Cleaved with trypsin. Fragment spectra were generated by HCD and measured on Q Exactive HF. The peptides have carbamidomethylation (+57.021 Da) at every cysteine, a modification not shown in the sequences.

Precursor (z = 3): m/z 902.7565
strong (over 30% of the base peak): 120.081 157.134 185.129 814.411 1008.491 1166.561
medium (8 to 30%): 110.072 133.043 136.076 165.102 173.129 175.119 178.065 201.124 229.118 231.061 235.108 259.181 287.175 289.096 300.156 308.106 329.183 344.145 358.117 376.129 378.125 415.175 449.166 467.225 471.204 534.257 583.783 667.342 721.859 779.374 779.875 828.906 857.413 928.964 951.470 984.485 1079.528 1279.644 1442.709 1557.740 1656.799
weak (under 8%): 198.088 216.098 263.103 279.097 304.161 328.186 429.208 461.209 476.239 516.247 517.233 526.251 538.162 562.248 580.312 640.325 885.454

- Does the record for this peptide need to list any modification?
  The answer is no.

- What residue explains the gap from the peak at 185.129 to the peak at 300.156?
  The spacing comes out at 115.027. That corresponds to aspartate (D), residue mass 115.027.

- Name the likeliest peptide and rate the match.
  ALDDFCQSLVDYLSAGHFSIYER 0.99

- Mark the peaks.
  110.072 is immonium H; 120.081 is immonium F; 133.043 is immonium C(cam); 136.076 is immonium Y; 157.134 is a2; 173.129 is int SL-CO; 175.119 is y1; 185.129 is b2; 198.088 is int QS-H2O; 201.124 is int SL; 216.098 is int QS; 229.118 is int LD; 231.061 is int DD; 235.108 is int FS; 263.103 is int DF; 279.097 is int DY; 289.096 is int CQ; 300.156 is b3; 304.161 is y2; 308.106 is int FC; 328.186 is int LVD; 329.183 is int QSL; 344.145 is int LDD; 358.117 is int CQS-H2O; 376.129 is int CQS; 467.225 is y3; 476.239 is y7++; 534.257 is a5; 538.162 is int DDFC; 562.248 is b5; 580.312 is y4; 583.783 is y10++; 640.325 is y11++; 667.342 is y5; 721.859 is y12++; 779.374 is y13++; 779.875 is y13++ isotope; 814.411 is y6; 828.906 is y14++; 885.454 is y15++; 928.964 is y16++; 951.470 is y7; 984.485 is y17-NH3++; 1008.491 is y8; 1079.528 is y9; 1166.561 is y10; 1279.644 is y11; 1442.709 is y12; 1557.740 is y13; 1656.799 is y14

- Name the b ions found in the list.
  b2, b3 and b5.